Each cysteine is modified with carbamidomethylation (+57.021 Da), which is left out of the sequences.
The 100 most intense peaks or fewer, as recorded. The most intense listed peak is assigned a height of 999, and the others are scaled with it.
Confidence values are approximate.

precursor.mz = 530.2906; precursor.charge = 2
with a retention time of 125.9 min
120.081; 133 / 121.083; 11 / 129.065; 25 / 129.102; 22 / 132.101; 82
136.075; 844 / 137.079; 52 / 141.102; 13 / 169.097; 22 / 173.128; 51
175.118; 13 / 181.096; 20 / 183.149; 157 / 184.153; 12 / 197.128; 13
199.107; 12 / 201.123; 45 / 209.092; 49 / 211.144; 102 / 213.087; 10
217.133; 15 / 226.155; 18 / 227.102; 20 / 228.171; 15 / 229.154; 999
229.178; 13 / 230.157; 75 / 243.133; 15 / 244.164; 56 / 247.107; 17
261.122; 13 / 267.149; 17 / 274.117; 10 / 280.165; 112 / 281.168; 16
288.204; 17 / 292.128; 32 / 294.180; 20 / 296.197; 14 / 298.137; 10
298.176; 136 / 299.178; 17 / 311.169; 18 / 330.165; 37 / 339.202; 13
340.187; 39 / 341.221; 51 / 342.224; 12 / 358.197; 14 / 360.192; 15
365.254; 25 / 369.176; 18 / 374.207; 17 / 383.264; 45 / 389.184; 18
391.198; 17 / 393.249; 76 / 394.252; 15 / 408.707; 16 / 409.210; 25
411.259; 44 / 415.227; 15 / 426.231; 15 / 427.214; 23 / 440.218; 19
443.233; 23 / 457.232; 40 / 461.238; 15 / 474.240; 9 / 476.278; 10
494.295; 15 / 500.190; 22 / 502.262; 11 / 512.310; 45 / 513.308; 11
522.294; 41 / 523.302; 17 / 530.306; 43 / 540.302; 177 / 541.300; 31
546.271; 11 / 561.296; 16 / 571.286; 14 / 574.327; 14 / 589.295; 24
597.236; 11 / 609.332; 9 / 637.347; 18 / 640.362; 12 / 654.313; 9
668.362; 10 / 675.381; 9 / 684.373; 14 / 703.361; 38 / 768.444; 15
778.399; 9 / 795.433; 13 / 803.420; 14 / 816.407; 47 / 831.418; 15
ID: GAYPLSIEPI [0.99]
Formula: C50H78N10O15; Theoretical neutral mass: 1058.5648 Da; Backbone bonds with an ion: 8 of 9; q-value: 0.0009; Termini: one end was not made by the enzyme; Residues whose order the peaks leave open: G1-A2
Fragment annotation: {"129.065": "b2", "132.101": "y1", "136.075": "immonium Y", "137.079": "immonium Y isotope", "173.128": "int LS-CO", "199.107": "int EP-CO", "201.123": "int LS", "209.092": "int EP-H2O", "211.144": "y2-H2O", "227.102": "int EP", "229.154": "y2", "230.157": "y2 isotope", "243.133": "int IE", "261.122": "int YP", "274.117": "b3-H2O", "280.165": "int PLS-H2O", "281.168": "int PLS-H2O isotope", "292.128": "b3", "298.176": "int PLS", "299.178": "int PLS isotope", "330.165": "int SIE", "340.187": "y3-H2O", "358.197": "y3", "374.207": "int YPL", "389.184": "b4", "411.259": "int PLSI", "427.214": "int SIEP", "461.238": "int YPLS", "502.262": "b5", "540.302": "y5-H2O", "541.300": "y5-H2O isotope", "561.296": "a6", "571.286": "b6-H2O", "589.295": "b6", "684.373": "b7-H2O", "768.444": "y7", "831.418": "b8"}

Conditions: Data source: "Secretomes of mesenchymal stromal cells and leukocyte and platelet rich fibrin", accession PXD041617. Sampled organism(s): Homo sapiens. The sample: material: L-PRF conditioned medium; extract: conditioned medium, 3 kDa ultrafiltration. Proteins were proteolysed with trypsin. Setup: LTQ Orbitrap Elite, HCD.